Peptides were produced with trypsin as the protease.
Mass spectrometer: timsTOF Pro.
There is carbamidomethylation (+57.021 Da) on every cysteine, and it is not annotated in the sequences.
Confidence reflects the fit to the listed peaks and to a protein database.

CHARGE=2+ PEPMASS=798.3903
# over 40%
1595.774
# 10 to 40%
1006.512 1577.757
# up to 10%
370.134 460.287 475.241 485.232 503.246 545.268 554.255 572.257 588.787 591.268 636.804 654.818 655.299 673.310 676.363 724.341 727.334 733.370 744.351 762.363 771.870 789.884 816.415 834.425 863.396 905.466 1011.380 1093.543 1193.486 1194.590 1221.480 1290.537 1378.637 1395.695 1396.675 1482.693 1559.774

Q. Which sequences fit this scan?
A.
1) LSSNTSTATGTDATLR [0.99]

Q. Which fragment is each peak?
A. 460.29 is y4 | 676.36 is y6 +TD | 733.37 is y7 +G | 834.43 is y8 +T | 905.47 is y9 +A | 1006.51 is y10 +T | 1093.54 is y11 +S | 1194.59 is y12 +T | 654.82 is y13++ +N | 1482.69 is y15 +SS | 503.25 is b5 | 762.36 is b8 +STA | 863.40 is b9 +T | 816.42 is y8-H2O | 588.79 is y12-H2O++ | 1378.64 is y14-NH3 | 485.23 is b5-H2O | 572.26 is b6-H2O | 673.31 is b7-H2O | 744.35 is b8-H2O | 789.88 is p-NH3++ | 1595.77 is p

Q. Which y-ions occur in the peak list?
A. y4, y6, y7, y8, y9, y10, y11, y12, y13 and y15.

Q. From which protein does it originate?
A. Peroxin/Ferlin domain-containing protein (PDIGIT_LOCUS13827, A0A9W4UPN7), residues 496 to 511.

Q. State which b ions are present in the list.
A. b5, b8 and b9.

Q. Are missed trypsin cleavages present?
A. The peptide contains none.